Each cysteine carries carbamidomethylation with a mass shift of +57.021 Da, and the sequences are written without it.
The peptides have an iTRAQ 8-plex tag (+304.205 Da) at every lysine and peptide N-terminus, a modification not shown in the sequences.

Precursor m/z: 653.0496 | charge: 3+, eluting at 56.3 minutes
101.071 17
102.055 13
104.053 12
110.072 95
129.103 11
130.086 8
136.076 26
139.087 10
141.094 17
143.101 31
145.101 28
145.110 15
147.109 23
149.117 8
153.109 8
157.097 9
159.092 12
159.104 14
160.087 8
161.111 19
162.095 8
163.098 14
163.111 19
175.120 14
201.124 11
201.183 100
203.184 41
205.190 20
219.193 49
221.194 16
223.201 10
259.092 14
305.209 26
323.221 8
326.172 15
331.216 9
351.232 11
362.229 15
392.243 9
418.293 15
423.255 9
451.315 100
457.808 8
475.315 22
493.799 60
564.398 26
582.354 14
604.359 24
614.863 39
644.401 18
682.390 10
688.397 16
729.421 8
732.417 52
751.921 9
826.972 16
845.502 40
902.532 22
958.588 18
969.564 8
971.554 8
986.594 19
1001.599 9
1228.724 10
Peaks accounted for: {"Imm-E": 102.06, "Imm-M": 104.05, "intact tag": 305.21, "internal-PLD": 326.17, "b3^2": 331.22, "b1": 392.24, "y1": 451.32, "b6^2": 493.80, "y2": 582.35, "b8^2": 614.86, "b3-NH3": 644.40, "b9^2": 688.40, "y3": 729.42, "b6-NH3": 969.56, "y5": 971.55, "b6": 986.59, "b8": 1228.72}
Plausible peptides:
1. SLRPLDIEFMK	firm
Mods: only the fixed ones
Molecular formula: C75[13C]14H149N21[15N]2O23S
Calculated mass: 1956.1328 Da
Precursor mass error: -3.0 ppm
Intensity explained: 28%
Peptide ends: one end was not made by the enzyme
Residues whose order the peaks leave open: L2-R3, P4-D6, I7-E8

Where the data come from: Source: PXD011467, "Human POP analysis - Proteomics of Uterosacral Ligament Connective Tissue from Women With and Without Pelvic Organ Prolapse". The sample originates from Homo sapiens. Recorded for this sample: material: uterosacral ligament connective tissue. Protein cleavage by trypsin. Acquired on Q Exactive.